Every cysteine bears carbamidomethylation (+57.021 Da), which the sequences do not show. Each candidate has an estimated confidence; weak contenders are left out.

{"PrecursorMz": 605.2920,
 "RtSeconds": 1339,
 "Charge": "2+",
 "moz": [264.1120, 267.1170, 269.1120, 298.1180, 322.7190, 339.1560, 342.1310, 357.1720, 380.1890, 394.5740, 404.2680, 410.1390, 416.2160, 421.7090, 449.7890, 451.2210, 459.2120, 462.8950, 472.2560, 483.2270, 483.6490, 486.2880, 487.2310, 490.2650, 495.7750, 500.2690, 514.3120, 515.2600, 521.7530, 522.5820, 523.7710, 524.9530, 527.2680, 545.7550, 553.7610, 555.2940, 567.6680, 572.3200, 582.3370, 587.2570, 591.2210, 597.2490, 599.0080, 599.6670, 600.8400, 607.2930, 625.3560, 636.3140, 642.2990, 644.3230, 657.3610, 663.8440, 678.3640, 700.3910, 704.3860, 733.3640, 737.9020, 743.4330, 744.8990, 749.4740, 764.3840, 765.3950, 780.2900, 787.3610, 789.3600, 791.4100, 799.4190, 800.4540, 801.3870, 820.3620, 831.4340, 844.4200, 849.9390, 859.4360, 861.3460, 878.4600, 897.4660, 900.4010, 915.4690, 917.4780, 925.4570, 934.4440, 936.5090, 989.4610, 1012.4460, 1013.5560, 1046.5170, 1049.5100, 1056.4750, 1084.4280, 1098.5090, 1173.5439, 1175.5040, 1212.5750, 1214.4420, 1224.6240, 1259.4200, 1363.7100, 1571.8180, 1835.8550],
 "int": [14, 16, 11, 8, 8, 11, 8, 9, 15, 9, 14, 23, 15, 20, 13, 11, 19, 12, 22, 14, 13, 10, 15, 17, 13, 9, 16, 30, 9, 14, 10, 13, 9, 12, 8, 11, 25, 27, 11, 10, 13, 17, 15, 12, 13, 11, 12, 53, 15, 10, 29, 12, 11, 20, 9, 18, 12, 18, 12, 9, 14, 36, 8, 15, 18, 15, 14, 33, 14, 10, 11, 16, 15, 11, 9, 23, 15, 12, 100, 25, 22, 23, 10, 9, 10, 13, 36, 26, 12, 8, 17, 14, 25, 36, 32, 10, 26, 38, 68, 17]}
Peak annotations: 267.1170 = a2, 410.1390 = b3, 743.4330 = y7, 780.2900 = b7, 800.4540 = y8, 897.4660 = y9-18, 915.4690 = y9, 1046.5170 = y10
Best match: YMDGMT[-18.0106]VGVVR (unlikely)
Neutral mass: 1208.569 Da

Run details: Sample: Homo sapiens. enzyme=trypsin. Acquired on maXis.